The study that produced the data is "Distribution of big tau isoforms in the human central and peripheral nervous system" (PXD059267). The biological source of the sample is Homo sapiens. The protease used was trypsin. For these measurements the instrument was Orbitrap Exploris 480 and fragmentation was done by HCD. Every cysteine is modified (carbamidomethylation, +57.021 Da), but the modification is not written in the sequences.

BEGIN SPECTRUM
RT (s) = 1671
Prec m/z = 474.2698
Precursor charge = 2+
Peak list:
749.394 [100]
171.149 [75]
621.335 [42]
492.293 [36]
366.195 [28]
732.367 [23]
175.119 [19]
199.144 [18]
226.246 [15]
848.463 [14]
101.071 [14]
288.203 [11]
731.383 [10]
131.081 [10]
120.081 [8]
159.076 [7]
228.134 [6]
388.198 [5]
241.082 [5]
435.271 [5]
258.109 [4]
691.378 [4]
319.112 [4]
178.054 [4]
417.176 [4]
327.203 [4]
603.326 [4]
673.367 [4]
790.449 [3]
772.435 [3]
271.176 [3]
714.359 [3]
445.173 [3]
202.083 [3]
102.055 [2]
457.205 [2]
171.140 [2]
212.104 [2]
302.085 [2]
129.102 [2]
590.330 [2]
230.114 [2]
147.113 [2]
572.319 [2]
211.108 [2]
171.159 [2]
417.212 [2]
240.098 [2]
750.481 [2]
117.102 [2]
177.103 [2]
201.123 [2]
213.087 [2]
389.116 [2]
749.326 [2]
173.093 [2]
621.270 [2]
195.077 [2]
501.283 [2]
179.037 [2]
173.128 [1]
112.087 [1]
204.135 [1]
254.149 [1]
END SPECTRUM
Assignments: 175.119 [y1 +R] | 288.203 [y2 +L] | 435.271 [y3 +F] | 492.293 [y4 +G] | 621.335 [y5 +E] | 749.394 [y6 +Q] | 848.463 [y7 +V] | 199.144 [b2 +VV] | 327.203 [b3 +Q] | 271.176 [y2-NH3] | 603.326 [y5-H2O] | 731.383 [y6-H2O] | 732.367 [y6-NH3] | 366.195 [y6-H2O 2+] | 171.149 [a2] | 228.134 [int(VQ)] | 230.114 [int(QE-CO)] | 240.098 [int(QE-H2O)] | 258.109 [int(QE)] | 101.071 [immonium Q] | 102.055 [immonium E] | 112.087 [immonium R-NH3] | 120.081 [immonium F]
Match: VVQEGFLR (secure)
Chemical formula: C43H70N12O12 | Theoretical neutral mass: 946.5236 Da | Error: +1.5 ppm | Share of listed intensity explained: 78% | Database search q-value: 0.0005 | Protein: Microtubule-associated protein tau (MAPT, P10636) | Precursor neutral mass: 946.525 Da | Stretches of unproven order: none